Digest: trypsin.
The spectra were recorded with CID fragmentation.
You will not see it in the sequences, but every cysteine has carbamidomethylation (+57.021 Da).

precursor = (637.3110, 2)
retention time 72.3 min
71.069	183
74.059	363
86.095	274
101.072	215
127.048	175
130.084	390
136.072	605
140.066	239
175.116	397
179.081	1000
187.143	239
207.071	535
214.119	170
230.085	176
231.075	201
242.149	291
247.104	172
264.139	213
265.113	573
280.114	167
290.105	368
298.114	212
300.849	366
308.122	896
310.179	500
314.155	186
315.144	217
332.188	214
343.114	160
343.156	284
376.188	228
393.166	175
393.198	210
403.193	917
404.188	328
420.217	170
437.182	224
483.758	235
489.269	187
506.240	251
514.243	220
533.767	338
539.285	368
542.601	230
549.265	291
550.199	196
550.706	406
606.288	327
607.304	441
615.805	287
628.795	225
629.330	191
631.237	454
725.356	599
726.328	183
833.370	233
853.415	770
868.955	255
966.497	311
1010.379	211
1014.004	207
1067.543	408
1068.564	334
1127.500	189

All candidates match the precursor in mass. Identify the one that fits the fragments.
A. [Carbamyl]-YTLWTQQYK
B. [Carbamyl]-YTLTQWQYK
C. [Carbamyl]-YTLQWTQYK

Answer: C, [Carbamyl]-YTLQWTQYK. b and y ions that find a matching peak: 7 for A, 7 for B and 10 for C.

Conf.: strong, 90%
Annotated peaks: 310.179 is y2 +YK | 539.285 is y4 +TQ | 725.356 is y5 +W | 853.415 is y6 +Q | 966.497 is y7 +L | 483.758 is y7²⁺ | 1067.543 is y8 +T | 308.122 is b2 +[Carbamyl]-YT | 549.265 is b4 +LQ | 1127.500 is b8 | 130.084 is y1-NH3 | 403.193 is b3-H2O | 179.081 is a1 | 628.795 is parent-NH3²⁺ | 74.059 is immonium T | 86.095 is immonium L/I | 136.072 is immonium Y